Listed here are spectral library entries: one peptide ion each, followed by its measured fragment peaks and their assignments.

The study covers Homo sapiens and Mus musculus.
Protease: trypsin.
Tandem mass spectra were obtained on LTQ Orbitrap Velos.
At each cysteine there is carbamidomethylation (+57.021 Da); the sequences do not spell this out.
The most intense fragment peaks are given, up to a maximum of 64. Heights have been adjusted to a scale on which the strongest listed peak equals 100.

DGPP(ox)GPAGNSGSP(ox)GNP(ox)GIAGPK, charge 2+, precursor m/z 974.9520
127.087 / 19 GP-CO internal
147.113 / 6 y1
155.081 / 11 GP internal
167.081 / 10
169.097 / 5 PA internal
171.076 / 7 P(ox)G internal
183.076 / 7
224.102 / 12
226.119 / 7 GPA internal
235.070 / 4
242.113 / 7 a3
244.165 / 25 y2
252.097 / 8 b3-H2O
268.129 / 21 GPP(ox) internal
270.108 / 37 b3
296.124 / 5
301.186 / 62 y3
302.176 / 8
339.167 / 6 P(ox)GPA internal
340.161 / 10 PAGN internal
372.224 / 55 y4
383.156 / 9 b4
422.167 / 6 b5-H2O
436.219 / 11 PP(ox)GPA internal
440.177 / 15 b5
446.223 / 4
485.308 / 8 y5
493.239 / 10 PP(ox)GPAG internal
505.240 / 6
510.231 / 6 P(ox)GPAGN internal
510.267 / 8
542.329 / 5 y6
562.262 / 9
590.255 / 16 b7-H2O
607.282 / 16
608.266 / 16 b7
639.307 / 5
647.276 / 13 b8-H2O
655.376 / 86 y7
751.336 / 5 a9
755.367 / 6 y17²⁺
769.417 / 5 y8
779.329 / 5 b9
820.357 / 5
826.441 / 7 y9
838.368 / 6 a10
849.333 / 6 b10-NH3
866.364 / 6 b10
888.928 / 29 y20²⁺
939.488 / 100 y10
992.406 / 8 b12-H2O
1010.416 / 7 b12
1026.518 / 13 y11
1083.541 / 44 y12
1122.483 / 6
1170.573 / 39 y13
1284.613 / 16 y14
1324.609 / 5 y15-NH3
1341.637 / 33 y15
1412.672 / 10 y16
1509.727 / 10 y17
1566.744 / 15 y18
1679.795 / 29 y19
1722.125 / 5
Estimated confidence: 0.90